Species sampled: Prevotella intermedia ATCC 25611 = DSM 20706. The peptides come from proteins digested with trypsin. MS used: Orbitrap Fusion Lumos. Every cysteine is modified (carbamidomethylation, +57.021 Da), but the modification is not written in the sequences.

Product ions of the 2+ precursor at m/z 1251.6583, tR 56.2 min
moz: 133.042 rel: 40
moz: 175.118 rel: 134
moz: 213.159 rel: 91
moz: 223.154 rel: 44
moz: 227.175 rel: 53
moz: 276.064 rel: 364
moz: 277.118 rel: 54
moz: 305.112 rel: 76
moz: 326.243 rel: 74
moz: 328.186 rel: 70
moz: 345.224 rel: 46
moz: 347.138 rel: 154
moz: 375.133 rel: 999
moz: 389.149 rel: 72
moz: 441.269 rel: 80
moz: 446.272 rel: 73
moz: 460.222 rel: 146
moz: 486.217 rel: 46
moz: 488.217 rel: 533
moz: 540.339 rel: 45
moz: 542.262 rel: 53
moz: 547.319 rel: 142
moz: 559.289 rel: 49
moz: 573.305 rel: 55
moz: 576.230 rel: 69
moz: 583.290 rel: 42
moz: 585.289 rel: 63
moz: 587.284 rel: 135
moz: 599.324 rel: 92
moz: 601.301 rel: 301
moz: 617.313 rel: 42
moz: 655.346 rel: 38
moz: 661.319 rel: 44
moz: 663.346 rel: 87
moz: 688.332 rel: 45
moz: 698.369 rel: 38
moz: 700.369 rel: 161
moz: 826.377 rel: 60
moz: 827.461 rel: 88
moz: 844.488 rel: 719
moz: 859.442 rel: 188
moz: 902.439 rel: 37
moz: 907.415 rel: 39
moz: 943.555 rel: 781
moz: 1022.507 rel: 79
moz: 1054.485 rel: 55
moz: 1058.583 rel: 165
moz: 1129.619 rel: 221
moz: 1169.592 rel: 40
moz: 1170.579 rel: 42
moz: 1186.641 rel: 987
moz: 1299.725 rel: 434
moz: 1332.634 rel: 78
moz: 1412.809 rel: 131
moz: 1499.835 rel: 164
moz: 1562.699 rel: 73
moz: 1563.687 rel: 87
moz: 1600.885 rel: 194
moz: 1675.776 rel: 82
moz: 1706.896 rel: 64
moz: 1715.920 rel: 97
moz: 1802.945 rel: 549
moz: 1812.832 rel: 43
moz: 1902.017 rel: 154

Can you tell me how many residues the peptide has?
The peptide is 24 residues long.

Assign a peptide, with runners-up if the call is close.
CDVILVSDTSLIGADVPSITTGLR - high

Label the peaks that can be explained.
175.118 [y1], 345.224 [y3], 446.272 [y4], 547.319 [y5], 844.488 [y8], 943.555 [y9], 1058.583 [y10], 1129.619 [y11], 1186.641 [y12], 1299.725 [y13], 1412.809 [y14], 1499.835 [y15], 1600.885 [y16], 1715.920 [y17], 1802.945 [y18], 1902.017 [y19], 276.064 [b2], 375.133 [b3], 488.217 [b4], 601.301 [b5], 700.369 [b6], 827.461 [y8-17], 583.290 [b5-18], 133.042 [a1], 347.138 [a3], 460.222 [a4], 573.305 [a5], 213.159 [int VI], 227.175 [int IL], 326.243 [int VIL], 328.186 [int DVI], 441.269 [int DVIL]